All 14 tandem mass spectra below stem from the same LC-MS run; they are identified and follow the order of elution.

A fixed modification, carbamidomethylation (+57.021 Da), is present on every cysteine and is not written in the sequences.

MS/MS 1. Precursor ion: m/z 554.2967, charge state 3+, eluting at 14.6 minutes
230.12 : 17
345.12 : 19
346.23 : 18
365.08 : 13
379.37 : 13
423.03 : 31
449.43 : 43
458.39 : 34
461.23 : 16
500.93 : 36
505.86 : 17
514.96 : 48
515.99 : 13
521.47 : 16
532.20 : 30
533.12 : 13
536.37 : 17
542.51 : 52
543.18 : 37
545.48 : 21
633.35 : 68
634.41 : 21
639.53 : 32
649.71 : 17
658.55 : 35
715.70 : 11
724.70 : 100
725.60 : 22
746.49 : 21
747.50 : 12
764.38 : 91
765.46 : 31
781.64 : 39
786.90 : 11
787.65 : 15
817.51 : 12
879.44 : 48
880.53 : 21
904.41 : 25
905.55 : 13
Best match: VNGIHHVSALTADAQK (secure, 99%)
Precursor error: -0.6 ppm; Share of listed intensity explained: 56%; Bonds covered: 9 of 15; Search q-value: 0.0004; Species: Bacillus subtilis; Order not fixed by the main ion series: G3-I4, H5-V7, D13-K16
Interpreted peaks:
y14++: 724.70
y6: 633.35
b10++: 514.96
b9-H2O++: 449.43
y15++: 781.64
b13++ or b6: 658.55
b9++: 458.39
y12++: 639.53
b8++: 423.03
y5: 532.20
y9: 904.41
y7: 746.49
y6 isotope: 634.41
b10-H2O++ or b15+++: 505.86
b5 or y15+++: 521.47
y4: 461.23
y5 isotope: 533.12
b7++: 379.37
y9 isotope: 905.55
y8: 817.51
y7 isotope: 747.50

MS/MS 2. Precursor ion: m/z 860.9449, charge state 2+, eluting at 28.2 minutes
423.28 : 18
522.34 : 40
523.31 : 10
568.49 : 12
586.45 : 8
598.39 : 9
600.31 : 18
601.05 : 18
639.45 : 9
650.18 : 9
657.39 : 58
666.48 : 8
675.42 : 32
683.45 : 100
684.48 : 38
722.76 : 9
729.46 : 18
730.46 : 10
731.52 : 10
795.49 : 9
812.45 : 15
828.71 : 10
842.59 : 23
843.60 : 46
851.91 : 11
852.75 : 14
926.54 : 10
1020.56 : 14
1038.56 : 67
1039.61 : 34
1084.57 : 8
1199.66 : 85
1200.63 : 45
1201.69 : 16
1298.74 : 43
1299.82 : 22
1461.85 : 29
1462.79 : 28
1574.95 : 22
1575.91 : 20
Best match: LNRLADENSADVYLK (secure, 99%)
Precursor error: -2.3 ppm; Share of listed intensity explained: 74%; Bonds covered: 9 of 14; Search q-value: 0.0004; Species: Bacillus subtilis; Order not fixed by the main ion series: L1-A5, S9-A10
Interpreted peaks:
b6: 683.45
b11: 1199.66
y9: 1038.56
b11 isotope: 1200.63
b12: 1298.74
y4: 522.34
b6 isotope: 684.48
y9 isotope: 1039.61
b13: 1461.85
b13 isotope: 1462.79
b12 isotope: 1299.82
b14: 1574.95
b14 isotope: 1575.91
b11++: 600.31
y3: 423.28
b7: 812.45
p-NH3++: 852.75
y9-H2O: 1020.56
b5: 568.49
p-H2O++: 851.91
y4 isotope: 523.31
b13++: 731.52
b8: 926.54
b12++: 650.18
y7: 795.49
b10: 1084.57
b6-NH3: 666.48

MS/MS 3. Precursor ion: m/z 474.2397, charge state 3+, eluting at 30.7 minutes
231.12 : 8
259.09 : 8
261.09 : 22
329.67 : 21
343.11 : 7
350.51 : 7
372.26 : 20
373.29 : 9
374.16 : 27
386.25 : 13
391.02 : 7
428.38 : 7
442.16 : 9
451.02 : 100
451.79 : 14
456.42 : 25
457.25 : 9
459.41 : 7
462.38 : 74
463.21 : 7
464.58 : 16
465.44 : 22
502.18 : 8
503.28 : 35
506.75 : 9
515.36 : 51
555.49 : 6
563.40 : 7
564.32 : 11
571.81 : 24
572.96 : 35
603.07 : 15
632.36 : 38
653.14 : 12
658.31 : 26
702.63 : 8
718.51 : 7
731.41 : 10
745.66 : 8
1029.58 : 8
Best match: EFDQRLEELGGK (secure, 99%)
Precursor error: -1.5 ppm; Share of listed intensity explained: 52%; Bonds covered: 6 of 11; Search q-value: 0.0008; Species: Bacillus subtilis; Order not fixed by the main ion series: E1-F2, Q4-L6, G10-K12
Interpreted peaks:
y8++ or b7-H2O++: 451.02
y9++: 515.36
y6: 632.36
y10++: 572.96
y5: 503.28
y4: 374.16
b5-H2O: 658.31
b9-H2O++: 571.81
y3: 261.09
b6-H2O++: 386.25
y9: 1029.58
b4-H2O: 502.18
b2-H2O: 259.09

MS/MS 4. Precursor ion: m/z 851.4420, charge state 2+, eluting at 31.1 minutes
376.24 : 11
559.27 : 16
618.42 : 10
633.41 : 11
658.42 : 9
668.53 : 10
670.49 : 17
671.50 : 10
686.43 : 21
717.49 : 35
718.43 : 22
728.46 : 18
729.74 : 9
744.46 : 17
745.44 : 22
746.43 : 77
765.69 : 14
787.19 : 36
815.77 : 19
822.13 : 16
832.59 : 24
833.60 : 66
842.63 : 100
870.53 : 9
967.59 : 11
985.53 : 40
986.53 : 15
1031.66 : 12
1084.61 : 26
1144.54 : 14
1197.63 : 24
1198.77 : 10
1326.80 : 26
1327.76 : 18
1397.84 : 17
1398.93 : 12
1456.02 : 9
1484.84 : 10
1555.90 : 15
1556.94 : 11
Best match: ESAGRGIAQDVLEASAK (secure, 99%)
Precursor error: +0.1 ppm; Share of listed intensity explained: 58%; Bonds covered: 11 of 16; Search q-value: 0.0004; Species: Bacillus subtilis; Order not fixed by the main ion series: S2-G6, A8-Q9
Interpreted peaks:
p-H2O++: 842.63
b10: 985.53
y16++: 787.19
y7: 717.49
b13: 1326.80
b11: 1084.61
b12: 1197.63
y8: 832.59
b13 isotope: 1327.76
b14: 1397.84
y13-H2O++: 670.49
b10 isotope: 986.53
b16: 1555.90
y11: 1144.54
b14 isotope: 1398.93
y10: 1031.66
b16 isotope: 1556.94
b10-H2O: 967.59
y4: 376.24
b15: 1484.84
y6: 618.42
b12 isotope: 1198.77
b9: 870.53

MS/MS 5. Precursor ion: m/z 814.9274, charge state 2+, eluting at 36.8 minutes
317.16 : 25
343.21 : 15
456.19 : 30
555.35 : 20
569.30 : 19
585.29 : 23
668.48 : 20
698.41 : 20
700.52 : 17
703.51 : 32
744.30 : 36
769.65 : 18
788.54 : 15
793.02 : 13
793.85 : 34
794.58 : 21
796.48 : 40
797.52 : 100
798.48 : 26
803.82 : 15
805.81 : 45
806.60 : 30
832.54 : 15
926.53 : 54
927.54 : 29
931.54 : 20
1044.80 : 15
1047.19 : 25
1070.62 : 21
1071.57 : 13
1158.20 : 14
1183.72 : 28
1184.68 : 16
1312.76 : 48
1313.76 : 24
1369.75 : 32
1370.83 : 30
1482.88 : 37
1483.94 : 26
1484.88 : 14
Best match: [Gln->pyro-Glu]-QTRSELVESGIEGLK (secure, 99%)
Precursor error: -0.9 ppm; Share of listed intensity explained: 66%; Bonds covered: 10 of 14; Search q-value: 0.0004; Species: Bacillus subtilis; Order not fixed by the main ion series: Q1-S4, S9-G10
Interpreted peaks:
b7: 797.52
b8: 926.53
b12: 1312.76
p-H2O++: 805.81
b14: 1482.88
y7: 703.51
b13: 1369.75
b4: 456.19
b13 isotope: 1370.83
b8 isotope: 927.54
b11: 1183.72
b7 isotope: 798.48
b14 isotope: 1483.94
y3: 317.16
b12 isotope: 1313.76
b5: 585.29
b10: 1070.62
b6: 698.41
y9: 931.54
b11 isotope: 1184.68
y8: 832.54
y10: 1044.80
b10 isotope: 1071.57

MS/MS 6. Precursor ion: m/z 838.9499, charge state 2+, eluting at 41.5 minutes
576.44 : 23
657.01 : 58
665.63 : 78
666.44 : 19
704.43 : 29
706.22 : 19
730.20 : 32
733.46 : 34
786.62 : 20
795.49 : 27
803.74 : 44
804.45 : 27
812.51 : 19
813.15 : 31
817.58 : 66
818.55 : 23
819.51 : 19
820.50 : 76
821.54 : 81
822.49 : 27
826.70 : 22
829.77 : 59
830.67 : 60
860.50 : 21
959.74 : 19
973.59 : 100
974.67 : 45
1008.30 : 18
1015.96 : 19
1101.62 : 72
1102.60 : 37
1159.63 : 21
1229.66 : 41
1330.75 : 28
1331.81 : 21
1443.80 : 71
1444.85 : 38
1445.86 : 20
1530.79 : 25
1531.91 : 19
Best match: AFEGLADRLQQTISK (secure, 99%)
Precursor error: -2.4 ppm; Share of listed intensity explained: 59%; Bonds covered: 12 of 14; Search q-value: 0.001; Species: Bacillus subtilis; Order not fixed by the main ion series: G4-L5, A6-D7
Interpreted peaks:
y8: 973.59
y12++: 665.63
b10: 1101.62
b13: 1443.80
y7: 817.58
p-H2O++: 829.77
y8 isotope: 974.67
y14++: 803.74
b11: 1229.66
b13 isotope: 1444.85
b10 isotope: 1102.60
y13++: 730.20
y6: 704.43
b12: 1330.75
b14: 1530.79
y5: 576.44
y7 isotope: 818.55
y10: 1159.63
b8: 860.50
b12 isotope: 1331.81
b14 isotope: 1531.91

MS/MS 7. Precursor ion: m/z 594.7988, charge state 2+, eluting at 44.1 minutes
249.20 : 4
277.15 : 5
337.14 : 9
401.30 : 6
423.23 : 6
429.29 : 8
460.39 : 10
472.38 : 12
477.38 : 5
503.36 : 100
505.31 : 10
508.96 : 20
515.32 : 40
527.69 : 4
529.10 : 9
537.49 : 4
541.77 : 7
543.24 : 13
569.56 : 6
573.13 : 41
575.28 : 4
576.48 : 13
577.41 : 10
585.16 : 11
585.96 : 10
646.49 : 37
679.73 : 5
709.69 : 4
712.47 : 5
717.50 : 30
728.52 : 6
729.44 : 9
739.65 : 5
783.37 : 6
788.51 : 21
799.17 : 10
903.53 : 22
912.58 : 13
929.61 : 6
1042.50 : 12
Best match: GDIDAAWEALK (secure, 99%)
Precursor error: +0.7 ppm; Share of listed intensity explained: 43%; Bonds covered: 8 of 10; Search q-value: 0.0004; Species: Bacillus subtilis; Order not fixed by the main ion series: G1-D2, E8-A9
Interpreted peaks:
a6: 515.32
y5: 646.49
y6: 717.50
y8: 903.53
y7: 788.51
y9++: 508.96
b6: 543.24
b10: 1042.50
b5: 472.38
y4: 460.39
b7: 729.44
b4: 401.30
b9: 929.61

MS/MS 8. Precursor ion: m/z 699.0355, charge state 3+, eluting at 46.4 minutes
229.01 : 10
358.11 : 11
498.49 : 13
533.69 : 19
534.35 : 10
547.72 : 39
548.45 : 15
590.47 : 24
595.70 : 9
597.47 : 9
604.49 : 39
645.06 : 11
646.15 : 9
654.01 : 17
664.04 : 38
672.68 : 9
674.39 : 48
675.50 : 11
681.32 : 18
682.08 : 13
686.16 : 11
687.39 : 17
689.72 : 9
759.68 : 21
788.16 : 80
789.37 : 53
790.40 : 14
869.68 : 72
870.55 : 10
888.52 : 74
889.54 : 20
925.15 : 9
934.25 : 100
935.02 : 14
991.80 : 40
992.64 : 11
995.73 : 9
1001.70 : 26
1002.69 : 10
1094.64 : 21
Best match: IDEYGFNRVIVDPVM[Oxidation]IAK (secure, 99%)
Precursor error: +1.3 ppm; Share of listed intensity explained: 69%; Bonds covered: 11 of 17; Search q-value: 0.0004; Species: Bacillus subtilis; Order not fixed by the main ion series: N7-R8, P13-K18
Interpreted peaks:
y16++: 934.25
y14++: 788.16
y8: 888.52
y15++: 869.68
y6: 674.39
y17++: 991.80
b10++: 604.49
b9++: 547.72
y9: 1001.70
b9: 1094.64
y13++: 759.68
y8 isotope: 889.54
b11++: 654.01
b8++: 498.49
y12++: 686.16
y6 isotope: 675.50
b11-H2O++: 645.06
b3: 358.11
b2: 229.01
y9 isotope: 1002.69
y16-H2O++: 925.15

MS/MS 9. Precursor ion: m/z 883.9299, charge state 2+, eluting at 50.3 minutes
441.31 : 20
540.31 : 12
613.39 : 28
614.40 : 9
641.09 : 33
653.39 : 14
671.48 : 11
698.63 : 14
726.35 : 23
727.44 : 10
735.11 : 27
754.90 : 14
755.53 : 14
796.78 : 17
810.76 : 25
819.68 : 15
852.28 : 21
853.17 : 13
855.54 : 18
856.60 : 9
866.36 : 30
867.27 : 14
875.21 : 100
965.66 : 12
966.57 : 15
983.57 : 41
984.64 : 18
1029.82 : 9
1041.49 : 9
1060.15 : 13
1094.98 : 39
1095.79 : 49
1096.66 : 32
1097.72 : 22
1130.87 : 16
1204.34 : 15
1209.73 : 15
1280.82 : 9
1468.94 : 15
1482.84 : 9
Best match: EEIDALIQELGDRHE (secure, 99%)
Precursor error: -1.7 ppm; Share of listed intensity explained: 60%; Bonds covered: 12 of 14; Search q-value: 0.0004; Species: Bacillus subtilis; Order not fixed by the main ion series: G11-D12, H14-E15
Interpreted peaks:
p-H2O++: 875.21
y8: 983.57
y11++: 641.09
y9: 1096.66
y5: 613.39
y6: 726.35
y9 isotope: 1097.72
y3: 441.31
y7: 855.54
y8 isotope: 984.64
y14++: 819.68
y8-NH3: 966.57
y10: 1209.73
y12++: 698.63
y13++: 754.90
b6-H2O: 653.39
b5-H2O: 540.31
b6: 671.48
y6 isotope: 727.44
b13: 1482.84
y11: 1280.82
b9: 1041.49
y5 isotope: 614.40
y7 isotope: 856.60

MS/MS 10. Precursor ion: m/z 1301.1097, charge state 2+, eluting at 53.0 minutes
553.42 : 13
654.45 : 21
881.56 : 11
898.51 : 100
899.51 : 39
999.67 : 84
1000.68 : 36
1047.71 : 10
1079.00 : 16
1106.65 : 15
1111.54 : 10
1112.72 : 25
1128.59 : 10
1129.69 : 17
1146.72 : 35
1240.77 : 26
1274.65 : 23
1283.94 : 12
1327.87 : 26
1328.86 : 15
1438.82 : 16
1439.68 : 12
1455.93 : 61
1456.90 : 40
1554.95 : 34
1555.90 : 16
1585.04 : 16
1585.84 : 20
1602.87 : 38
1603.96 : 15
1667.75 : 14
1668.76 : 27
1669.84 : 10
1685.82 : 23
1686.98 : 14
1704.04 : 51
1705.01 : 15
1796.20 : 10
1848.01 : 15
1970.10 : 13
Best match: NDTDWSSQLVQSQITPFTYENK (secure, 99%)
Precursor error: +0.7 ppm; Share of listed intensity explained: 90%; Bonds covered: 13 of 21; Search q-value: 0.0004; Species: Bacillus subtilis; Order not fixed by the main ion series: N1-D4, P16-F17, Y19-K22
Interpreted peaks:
y7: 898.51
y8: 999.67
y12: 1455.93
b15: 1704.04
y12 isotope: 1456.90
y7 isotope: 899.51
b14: 1602.87
y8 isotope: 1000.68
b10: 1146.72
y13: 1554.95
y11: 1327.87
y10: 1240.77
y9: 1112.72
b11: 1274.65
b15-H2O: 1685.82
y5: 654.45
b14-NH3: 1585.84
b10-NH3: 1129.69
y12-NH3: 1438.82
b14-H2O: 1585.04
y13 isotope: 1555.90
y18++: 1079.00
b14 isotope: 1603.96
b15 isotope: 1705.01
y11 isotope: 1328.86
y14: 1667.75
y17: 1970.10
y4: 553.42
y12-NH3 isotope: 1439.68
y7-NH3: 881.56
y15: 1796.20
b10-H2O: 1128.59
b9: 1047.71

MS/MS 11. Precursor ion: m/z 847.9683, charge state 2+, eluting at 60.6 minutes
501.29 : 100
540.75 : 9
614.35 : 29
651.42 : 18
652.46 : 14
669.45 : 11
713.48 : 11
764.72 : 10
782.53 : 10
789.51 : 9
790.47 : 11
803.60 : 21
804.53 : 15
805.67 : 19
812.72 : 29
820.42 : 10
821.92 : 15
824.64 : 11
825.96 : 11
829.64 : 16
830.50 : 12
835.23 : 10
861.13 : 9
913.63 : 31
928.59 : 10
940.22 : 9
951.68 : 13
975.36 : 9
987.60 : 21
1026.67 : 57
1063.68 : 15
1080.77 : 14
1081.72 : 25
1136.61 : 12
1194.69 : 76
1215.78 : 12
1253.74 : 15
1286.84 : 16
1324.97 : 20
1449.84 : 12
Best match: EAGIANIIAEVLPEQK (probable, 90%)
Precursor error: -1.8 ppm; Share of listed intensity explained: 51%; Bonds covered: 6 of 15; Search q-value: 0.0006; Species: Bacillus subtilis; Order not fixed by the main ion series: E1-A5, N6-I7, A9-E10, P13-K16
Interpreted peaks:
y4: 501.29
b12: 1194.69
y9: 1026.67
y8: 913.63
y5: 614.35
b11: 1081.72
b7-H2O: 651.42
b11-H2O: 1063.68
y11: 1253.74
y6: 713.48
b7: 669.45
b8: 782.53

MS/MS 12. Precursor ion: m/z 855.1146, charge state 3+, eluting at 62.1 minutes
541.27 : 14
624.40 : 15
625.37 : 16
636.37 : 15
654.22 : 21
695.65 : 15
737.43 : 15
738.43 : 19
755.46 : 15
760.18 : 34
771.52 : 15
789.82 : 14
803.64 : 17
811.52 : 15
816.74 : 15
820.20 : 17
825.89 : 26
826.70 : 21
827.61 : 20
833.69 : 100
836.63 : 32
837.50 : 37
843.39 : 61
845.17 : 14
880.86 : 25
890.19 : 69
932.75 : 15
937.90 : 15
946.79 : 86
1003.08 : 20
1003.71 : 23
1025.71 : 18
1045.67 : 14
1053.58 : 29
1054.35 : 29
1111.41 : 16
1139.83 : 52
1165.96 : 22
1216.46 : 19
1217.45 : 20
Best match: EGVGDTLLISLQDVTREQLGYEK (probable, 90%)
Precursor error: +1.7 ppm; Share of listed intensity explained: 46%; Bonds covered: 10 of 22; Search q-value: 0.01; Species: Bacillus subtilis; Order not fixed by the main ion series: E1-V3, L11-T15, R16-E17, Q18-K23
Interpreted peaks:
y14++: 833.69
y16++: 946.79
y15++: 890.19
y20++: 1139.83
y20+++: 760.18
y18++: 1053.58
b7-H2O: 654.22
y17++: 1003.08
b19-H2O++: 1025.71
y19++: 1111.41
b15++: 771.52
y6: 737.43
y13++: 789.82

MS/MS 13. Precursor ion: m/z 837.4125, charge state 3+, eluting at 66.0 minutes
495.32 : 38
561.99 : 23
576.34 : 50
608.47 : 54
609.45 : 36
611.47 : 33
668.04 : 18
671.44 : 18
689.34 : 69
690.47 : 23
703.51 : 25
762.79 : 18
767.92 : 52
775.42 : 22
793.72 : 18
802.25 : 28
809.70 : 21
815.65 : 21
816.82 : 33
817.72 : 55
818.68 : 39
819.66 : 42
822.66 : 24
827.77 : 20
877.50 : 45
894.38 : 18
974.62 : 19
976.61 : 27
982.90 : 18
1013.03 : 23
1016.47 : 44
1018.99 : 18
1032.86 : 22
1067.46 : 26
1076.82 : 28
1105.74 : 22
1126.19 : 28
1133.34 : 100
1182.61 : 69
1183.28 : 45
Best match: M[Oxidation]DFKQEVLDVLAEVCQDDIVK (secure, 99%)
Precursor error: +3.0 ppm; Share of listed intensity explained: 37%; Bonds covered: 10 of 20; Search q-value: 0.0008; Species: Bacillus subtilis; Order not fixed by the main ion series: M1-V7, L8-D9, C15-D17, V20-K21
Interpreted peaks:
b19++: 1133.34
b14++: 817.72
b13++: 767.92
y7: 877.50
b10++: 611.47
b18++: 1076.82
y8: 976.61
b18-H2O++: 1067.46
b12++: 703.51
b9++: 561.99
y9: 1105.74
b7: 894.38
b11++: 668.04
b17++: 1018.99

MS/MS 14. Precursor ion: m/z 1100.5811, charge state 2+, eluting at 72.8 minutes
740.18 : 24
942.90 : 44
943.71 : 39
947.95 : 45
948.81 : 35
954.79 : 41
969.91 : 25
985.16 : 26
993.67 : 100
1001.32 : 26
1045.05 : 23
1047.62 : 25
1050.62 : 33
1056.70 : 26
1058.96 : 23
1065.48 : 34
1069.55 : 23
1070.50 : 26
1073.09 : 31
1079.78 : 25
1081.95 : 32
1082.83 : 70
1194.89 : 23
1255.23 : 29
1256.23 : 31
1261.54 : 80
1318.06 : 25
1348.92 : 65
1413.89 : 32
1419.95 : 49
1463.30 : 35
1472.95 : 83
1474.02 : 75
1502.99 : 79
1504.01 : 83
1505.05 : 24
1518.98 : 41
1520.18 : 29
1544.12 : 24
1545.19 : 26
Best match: LTPEQIVAGAM[Oxidation]ELLNEAGISK (probable, 90%)
Precursor error: +0.9 ppm; Share of listed intensity explained: 19%; Bonds covered: 4 of 20; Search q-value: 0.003; Species: Bacillus subtilis; Order not fixed by the main ion series: L1-T2, P3-I6, G9-K21
Interpreted peaks:
y19++: 993.67
y13: 1348.92
y14: 1419.95
y15: 1518.98
y15 isotope: 1520.18
y10-NH3: 1056.70

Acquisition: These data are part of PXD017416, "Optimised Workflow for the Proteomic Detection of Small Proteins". The sample analysed here came from Bacillus subtilis subsp. subtilis str. 168. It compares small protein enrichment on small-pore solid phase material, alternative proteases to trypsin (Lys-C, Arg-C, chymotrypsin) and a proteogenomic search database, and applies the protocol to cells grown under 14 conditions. Experimental condition: strain: 168 trp+; material: cells (intracellular proteins); extract: Lys-C digest; method: LTQ Orbitrap Elite, CID. Proteins were cut into peptides with trypsin. Fragmentation: CID. Fragment masses are of low resolution, good to about 0.5 m/z.